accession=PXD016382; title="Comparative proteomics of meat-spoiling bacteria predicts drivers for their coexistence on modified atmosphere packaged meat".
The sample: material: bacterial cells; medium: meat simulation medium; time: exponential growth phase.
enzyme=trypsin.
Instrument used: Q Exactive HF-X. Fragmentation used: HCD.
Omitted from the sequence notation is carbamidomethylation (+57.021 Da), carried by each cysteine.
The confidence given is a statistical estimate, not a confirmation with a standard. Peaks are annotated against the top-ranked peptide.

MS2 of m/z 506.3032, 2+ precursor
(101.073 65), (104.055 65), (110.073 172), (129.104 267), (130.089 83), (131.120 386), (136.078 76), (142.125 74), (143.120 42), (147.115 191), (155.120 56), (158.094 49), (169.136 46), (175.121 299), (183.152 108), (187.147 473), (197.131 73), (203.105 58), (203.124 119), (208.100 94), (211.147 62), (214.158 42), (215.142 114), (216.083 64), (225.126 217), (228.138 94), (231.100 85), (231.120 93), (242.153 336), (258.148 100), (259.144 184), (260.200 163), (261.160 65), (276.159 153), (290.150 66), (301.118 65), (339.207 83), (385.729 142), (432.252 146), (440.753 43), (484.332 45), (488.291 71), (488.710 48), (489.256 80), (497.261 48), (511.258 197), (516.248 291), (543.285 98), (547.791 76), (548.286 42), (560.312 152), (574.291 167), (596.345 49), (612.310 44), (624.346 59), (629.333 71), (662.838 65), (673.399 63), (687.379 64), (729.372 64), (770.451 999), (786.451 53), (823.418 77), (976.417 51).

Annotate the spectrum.
147.115 = y1, 260.200 = y2, 432.252 = y4, 560.312 = y5, 673.399 = y6, 770.451 = y7, 385.729 = y7(2+), 242.153 = b2, 339.207 = b3, 129.104 = y1-18, 130.089 = y1-17, 543.285 = y5-17, 440.753 = y8-18(2+), 225.126 = b2-17, 214.158 = a2, 301.118 = internal-QGD, 511.258 = internal-PIQGD, 624.346 = internal-PIQGDL, 101.073 = immonium Q

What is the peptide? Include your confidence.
{"IQPIQGDLK": "99%"}

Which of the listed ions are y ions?
y1, y2, y4, y5, y6 and y7.

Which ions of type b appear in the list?
b2 and b3.

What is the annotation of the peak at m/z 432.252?
Peak at m/z 432.252, assigned y4: the last 4 residues (GDLK), charge 1+.

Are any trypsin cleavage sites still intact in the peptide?
None were missed.